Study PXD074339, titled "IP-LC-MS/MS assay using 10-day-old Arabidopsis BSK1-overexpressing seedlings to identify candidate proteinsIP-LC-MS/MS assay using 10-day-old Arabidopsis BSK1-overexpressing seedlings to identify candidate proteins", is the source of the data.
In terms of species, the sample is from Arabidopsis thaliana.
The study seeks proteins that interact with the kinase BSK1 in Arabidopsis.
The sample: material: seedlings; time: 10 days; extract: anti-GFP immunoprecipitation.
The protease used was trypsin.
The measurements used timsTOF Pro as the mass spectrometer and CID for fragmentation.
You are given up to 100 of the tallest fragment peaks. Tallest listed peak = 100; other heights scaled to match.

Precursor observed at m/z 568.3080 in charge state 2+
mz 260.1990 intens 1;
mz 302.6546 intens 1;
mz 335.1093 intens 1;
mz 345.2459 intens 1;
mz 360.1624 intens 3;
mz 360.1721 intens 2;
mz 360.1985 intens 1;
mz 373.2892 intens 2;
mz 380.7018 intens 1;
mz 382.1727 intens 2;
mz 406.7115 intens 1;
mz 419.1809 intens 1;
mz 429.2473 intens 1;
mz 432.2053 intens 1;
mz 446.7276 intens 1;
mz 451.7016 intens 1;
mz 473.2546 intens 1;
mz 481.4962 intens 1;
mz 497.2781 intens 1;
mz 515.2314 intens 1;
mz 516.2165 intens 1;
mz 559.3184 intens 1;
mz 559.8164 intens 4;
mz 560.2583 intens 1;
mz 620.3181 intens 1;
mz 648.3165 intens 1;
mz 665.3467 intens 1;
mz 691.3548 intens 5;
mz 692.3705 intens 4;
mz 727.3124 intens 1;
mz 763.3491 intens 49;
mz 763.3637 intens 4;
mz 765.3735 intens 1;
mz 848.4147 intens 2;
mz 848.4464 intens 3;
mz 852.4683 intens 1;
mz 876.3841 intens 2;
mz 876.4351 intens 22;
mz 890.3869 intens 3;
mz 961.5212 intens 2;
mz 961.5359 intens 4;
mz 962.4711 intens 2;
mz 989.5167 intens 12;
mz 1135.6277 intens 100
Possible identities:
1) [Carbamidomethyl]-YREAADLIK: low
Precursor neutral mass: 1134.601 Da
Peak assignments:
- parent, 1135.6277
- b6, 763.3491
- b7, 876.4351
- b8, 989.5167
- b2-NH3, 360.1624
- b6^2, 382.1727
- a8, 961.5212
- y3, 373.2892
- b4-NH3, 560.2583
- b5, 648.3165
- parent-H2O^2, 559.3184
- a5, 620.3181
- y2, 260.1990